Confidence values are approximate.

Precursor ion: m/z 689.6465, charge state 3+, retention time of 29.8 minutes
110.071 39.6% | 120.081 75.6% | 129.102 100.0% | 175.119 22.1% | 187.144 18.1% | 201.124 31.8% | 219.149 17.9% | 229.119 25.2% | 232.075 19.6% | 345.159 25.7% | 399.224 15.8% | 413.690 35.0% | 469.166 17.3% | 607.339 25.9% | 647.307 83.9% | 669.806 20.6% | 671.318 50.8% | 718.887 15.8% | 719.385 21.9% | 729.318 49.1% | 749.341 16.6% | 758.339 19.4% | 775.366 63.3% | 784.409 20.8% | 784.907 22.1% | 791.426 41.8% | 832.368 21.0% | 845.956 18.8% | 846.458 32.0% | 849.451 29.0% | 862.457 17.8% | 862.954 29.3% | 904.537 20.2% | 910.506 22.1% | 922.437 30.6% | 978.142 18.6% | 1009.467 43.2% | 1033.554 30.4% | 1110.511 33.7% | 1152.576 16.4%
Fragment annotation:
| m/z | ion |
|---|---|
| 110.07 | immonium H |
| 120.08 | immonium F |
| 175.12 | y(1) |
| 413.69 | b(7) 2+ |
| 469.17 | HDSE internal |
| 647.31 | y(5) |
| 669.81 | y(11) 2+ |
| 729.32 | b(6) |
| 758.34 | y(6)-NH3 |
| 775.37 | y(6) |
| 922.44 | y(7) |
| 1009.47 | y(8) |
| 1110.51 | y(9) |
Peptide matches:
1) LFHDSEPMTSFQGFHMR [99%]
Elemental formula: C92H131N25O26S2
Precursor error: +1.8 ppm
Bonds covered: 8 of 16
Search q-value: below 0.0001
Measured neutral mass: 2065.918 Da

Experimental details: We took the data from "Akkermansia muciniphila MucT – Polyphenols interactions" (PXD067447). The sample was sourced from Akkermansia muciniphila ATCC BAA-835. Sample details: strain: MucT (ATCC BAA-835); material: cells; medium: basal medium; treatment: vehicle control; time: 21 h. The proteins were cleaved with trypsin. Instrument used: Orbitrap Exploris 480. Fragmentation used: HCD.